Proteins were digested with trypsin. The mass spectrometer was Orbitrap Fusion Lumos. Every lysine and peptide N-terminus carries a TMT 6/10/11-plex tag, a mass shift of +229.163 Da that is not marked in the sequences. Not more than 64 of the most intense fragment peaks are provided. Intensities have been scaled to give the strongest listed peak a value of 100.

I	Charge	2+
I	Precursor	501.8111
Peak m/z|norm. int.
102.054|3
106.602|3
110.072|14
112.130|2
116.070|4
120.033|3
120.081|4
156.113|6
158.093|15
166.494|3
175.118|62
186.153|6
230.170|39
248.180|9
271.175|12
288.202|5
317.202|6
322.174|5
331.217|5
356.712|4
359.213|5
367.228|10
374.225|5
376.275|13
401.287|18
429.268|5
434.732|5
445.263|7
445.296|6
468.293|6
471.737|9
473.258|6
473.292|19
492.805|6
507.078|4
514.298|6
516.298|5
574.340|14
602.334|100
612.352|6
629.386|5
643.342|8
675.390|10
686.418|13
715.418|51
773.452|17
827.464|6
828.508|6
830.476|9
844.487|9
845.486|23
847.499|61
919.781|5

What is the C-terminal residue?
The residue is arginine (R).

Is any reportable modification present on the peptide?
No, nothing to report.

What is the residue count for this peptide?
It contains 7 residues.

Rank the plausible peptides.
SGVEIIR - almost certain, 98%

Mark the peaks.
imm E (102.054); y1-NH3 (158.093); y1 (175.118); tag ion (230.170); y2-NH3 (271.175); y2 (288.202); b1 (317.202); b2 (374.225); y3 (401.287); a3 (445.296); b3 (473.292); p-H2O²⁺ (492.805); a4 (574.340); b4 (602.334); y6 (686.418); b5 (715.418); b6 (828.508)